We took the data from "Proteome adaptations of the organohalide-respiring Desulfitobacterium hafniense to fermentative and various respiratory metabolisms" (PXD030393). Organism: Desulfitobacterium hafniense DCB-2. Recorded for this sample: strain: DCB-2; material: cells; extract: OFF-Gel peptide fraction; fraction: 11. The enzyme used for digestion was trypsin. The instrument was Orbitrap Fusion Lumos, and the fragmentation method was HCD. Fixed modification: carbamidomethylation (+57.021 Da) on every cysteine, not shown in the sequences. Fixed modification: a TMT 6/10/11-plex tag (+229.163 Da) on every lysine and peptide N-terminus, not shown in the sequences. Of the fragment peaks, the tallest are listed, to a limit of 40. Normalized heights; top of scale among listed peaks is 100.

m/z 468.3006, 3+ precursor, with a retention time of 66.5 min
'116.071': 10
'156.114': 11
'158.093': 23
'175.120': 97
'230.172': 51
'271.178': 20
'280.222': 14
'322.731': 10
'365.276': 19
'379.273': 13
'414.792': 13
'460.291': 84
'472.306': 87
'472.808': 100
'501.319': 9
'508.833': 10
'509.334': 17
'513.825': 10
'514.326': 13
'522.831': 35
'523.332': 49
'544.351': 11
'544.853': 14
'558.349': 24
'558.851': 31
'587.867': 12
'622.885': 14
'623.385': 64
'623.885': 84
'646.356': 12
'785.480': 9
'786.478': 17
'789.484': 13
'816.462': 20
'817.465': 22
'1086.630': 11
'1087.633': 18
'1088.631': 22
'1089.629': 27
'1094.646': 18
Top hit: KGLADTALR
Estimated confidence: 99%
Competing matches: none found
Formula: C56[13C]8H113N15[15N]2O17 | Calculated mass: 1401.8709 Da | Precursor error: +6.4 ppm | Intensity explained: 55% | Bonds covered: 8 of 8 | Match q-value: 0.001 | Source protein: DNA-directed RNA polymerase subunit beta' (rpoC, Q250N9) | Protein positions: 747-755 | Protein's organism: Desulfitobacterium hafniense | Precursor neutral mass: 1401.880 Da
Explained peaks: 472.81 b5++ M+1 | 175.12 y1 | 472.31 b5++ | 460.29 y4 | 230.17 intact tag | 522.83 b6++ | 558.85 b7++ M+1 | 558.35 b7++ | 158.09 y1-NH3 | 816.46 y8 | 271.18 y2-NH3 | 379.27 b3++ | 414.79 b4++ | 646.36 y6 | 322.73 b2++ | 513.83 b6-H2O++